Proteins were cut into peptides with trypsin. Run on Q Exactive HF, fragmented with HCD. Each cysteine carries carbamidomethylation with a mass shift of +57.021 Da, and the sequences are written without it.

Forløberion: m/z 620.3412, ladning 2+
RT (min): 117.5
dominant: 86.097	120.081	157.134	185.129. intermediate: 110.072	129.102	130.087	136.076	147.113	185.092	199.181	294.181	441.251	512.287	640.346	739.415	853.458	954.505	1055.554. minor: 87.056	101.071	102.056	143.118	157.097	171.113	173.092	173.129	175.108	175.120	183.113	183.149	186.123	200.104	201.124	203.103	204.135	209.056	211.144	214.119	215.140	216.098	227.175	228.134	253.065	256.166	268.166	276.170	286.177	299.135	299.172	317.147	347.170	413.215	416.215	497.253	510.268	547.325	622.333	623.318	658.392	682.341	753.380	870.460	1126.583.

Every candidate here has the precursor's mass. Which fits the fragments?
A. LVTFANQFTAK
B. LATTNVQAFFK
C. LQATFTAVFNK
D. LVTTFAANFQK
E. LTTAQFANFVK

It is B, LATTNVQAFFK. Matched b and y ion counts: 2 for A, 12 for B, 2 for C, 3 for D and 4 for E.

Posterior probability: 99%
Assignments:
mz,ion
86.097,L/I immonium
87.056,N immonium
101.071,Q immonium
120.081,F immonium
129.102,y1-H2O
130.087,y1-NH3
147.113,y1
157.134,a2
173.092,internal AT
175.108,internal TT-CO
185.092,internal TT-H2O
185.129,b2
186.123,internal NV-CO
200.104,internal QA
203.103,internal TT
214.119,internal NV
216.098,internal TN
228.134,internal VQ
268.166,b3-H2O
276.170,y2-H2O
286.177,b3
294.181,y2
299.135,internal TTN-H2O
299.172,internal VQA
317.147,internal TTN
347.170,internal QAF
413.215,internal NVQA
416.215,internal TTNV
441.251,y3
512.287,y4
623.318,y5-NH3
640.346,y5
739.415,y6
853.458,y7
954.505,y8
1055.554,y9
1126.583,y10